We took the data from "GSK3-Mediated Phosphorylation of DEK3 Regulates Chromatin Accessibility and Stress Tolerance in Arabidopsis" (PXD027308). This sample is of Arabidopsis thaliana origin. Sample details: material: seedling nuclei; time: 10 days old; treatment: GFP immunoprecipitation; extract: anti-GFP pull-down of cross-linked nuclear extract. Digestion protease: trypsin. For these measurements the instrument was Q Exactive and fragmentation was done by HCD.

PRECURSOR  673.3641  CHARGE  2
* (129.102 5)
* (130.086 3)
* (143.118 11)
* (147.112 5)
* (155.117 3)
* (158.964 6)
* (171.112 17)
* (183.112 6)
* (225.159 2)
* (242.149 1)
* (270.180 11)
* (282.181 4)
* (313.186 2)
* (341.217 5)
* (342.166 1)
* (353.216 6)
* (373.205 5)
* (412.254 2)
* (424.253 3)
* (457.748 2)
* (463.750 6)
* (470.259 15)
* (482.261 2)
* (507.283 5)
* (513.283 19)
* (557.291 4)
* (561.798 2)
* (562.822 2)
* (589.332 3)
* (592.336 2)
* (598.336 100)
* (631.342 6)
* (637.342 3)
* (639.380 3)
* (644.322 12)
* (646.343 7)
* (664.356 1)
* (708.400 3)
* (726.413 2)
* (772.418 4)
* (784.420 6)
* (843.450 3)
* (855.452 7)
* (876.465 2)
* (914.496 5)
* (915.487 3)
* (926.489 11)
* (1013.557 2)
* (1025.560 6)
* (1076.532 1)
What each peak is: none
Best candidate: no confident match